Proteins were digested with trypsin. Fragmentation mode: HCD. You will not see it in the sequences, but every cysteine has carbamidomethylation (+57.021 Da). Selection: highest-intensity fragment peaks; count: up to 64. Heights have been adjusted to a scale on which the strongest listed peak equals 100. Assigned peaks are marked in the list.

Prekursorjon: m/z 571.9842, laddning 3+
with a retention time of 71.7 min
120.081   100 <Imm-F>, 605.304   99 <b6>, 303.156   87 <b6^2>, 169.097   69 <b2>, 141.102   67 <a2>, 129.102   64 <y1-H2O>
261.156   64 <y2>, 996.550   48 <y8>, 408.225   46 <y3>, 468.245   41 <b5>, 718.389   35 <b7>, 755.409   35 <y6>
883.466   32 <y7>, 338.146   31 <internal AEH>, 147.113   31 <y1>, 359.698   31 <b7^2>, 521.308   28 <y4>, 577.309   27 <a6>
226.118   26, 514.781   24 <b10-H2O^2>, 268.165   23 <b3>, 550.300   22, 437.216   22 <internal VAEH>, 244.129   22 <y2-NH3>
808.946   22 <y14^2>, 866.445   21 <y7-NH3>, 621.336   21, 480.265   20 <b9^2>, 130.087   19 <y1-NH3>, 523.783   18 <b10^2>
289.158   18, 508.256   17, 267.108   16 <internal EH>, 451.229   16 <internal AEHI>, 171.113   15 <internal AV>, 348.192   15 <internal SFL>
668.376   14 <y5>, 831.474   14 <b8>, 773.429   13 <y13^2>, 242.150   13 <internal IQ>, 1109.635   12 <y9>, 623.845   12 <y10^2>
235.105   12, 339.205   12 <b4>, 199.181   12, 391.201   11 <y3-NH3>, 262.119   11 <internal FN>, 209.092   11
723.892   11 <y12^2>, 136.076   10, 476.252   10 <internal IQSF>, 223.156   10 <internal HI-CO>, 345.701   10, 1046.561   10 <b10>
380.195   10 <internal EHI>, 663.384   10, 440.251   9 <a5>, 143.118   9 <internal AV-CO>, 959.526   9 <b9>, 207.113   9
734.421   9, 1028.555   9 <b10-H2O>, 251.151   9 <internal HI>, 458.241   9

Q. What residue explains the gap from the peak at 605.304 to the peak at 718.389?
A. The distance between the peaks is 113.085, which fits the residue mass of leucine or isoleucine (L/I), 113.084.

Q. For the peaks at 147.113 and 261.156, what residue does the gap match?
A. The residue mass of asparagine (N) is 114.043, which matches the gap of 114.043.

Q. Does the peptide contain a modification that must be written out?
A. No reportable modification.

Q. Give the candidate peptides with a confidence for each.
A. PAVAEHIIQSFLFNK - almost certain

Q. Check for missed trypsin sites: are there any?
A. No site was missed.